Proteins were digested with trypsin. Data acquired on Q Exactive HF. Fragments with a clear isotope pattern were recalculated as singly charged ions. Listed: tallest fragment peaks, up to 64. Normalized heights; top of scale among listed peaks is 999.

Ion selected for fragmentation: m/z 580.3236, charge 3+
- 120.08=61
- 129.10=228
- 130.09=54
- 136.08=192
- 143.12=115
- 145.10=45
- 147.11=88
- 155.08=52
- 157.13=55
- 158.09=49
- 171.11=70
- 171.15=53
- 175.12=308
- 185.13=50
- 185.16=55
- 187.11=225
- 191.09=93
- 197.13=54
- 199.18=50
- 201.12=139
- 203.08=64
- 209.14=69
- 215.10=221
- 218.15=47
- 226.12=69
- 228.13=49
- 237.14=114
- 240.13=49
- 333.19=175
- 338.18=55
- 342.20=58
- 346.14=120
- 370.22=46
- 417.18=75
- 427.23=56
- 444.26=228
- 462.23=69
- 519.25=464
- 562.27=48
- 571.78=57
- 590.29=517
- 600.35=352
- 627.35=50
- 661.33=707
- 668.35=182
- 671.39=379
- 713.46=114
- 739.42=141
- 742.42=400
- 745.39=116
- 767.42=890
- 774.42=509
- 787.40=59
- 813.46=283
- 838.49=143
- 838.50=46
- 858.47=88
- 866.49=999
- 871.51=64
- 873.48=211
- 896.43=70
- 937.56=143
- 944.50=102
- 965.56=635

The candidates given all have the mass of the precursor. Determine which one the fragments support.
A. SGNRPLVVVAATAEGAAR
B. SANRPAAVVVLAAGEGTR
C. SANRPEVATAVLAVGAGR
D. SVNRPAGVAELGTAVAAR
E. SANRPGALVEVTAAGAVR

Answer: B
Matching the b and y ions to the spectrum gives 1 for A, 12 for B, 1 for C, 3 for D and 4 for E.

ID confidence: confident
Ion assignments: 143.12 (int(AV-CO)); 157.13 (int(LA-CO)); 158.09 (y1-NH3); 171.11 (int(AV)); 175.12 (y1); 185.13 (int(LA)); 240.13 (int(PAA)); 333.19 (y3); 462.23 (y4); 519.25 (y5); 590.29 (y6); 661.33 (y7); 668.35 (b7); 739.42 (a8); 767.42 (b8); 774.42 (y8); 838.49 (a9); 866.49 (b9); 873.48 (y9); 937.56 (a10); 965.56 (b10)